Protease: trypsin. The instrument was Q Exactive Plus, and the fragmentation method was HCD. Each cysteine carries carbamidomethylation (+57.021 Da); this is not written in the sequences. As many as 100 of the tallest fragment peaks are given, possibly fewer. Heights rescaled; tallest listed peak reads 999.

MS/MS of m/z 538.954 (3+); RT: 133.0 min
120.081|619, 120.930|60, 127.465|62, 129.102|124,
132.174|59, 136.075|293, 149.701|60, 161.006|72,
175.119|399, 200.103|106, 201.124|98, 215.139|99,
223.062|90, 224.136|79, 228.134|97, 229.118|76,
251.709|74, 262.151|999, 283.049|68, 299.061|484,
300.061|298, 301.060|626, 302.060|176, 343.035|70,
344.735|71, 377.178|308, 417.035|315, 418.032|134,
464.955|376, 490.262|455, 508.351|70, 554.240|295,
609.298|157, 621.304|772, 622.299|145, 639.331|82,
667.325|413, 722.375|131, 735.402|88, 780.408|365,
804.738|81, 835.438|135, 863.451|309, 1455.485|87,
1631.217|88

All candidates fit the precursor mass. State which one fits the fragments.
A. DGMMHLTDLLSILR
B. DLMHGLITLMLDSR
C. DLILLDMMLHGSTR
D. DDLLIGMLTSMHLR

DLMHGLITLMLDSR, choice B. How many b and y ions match? 1 for A, 10 for B, 2 for C and 1 for D.

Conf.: high
Matched peaks: y1 (175.119) | y2 (262.151) | y3 (377.178) | y4 (490.262) | y5 (621.304) | y7 (835.438) | b2 (229.118) | b5 (554.240) | b6 (667.325) | b7 (780.408) | b8-H2O (863.451) | a2 (201.124) | a6 (639.331) | int(IT) (215.139)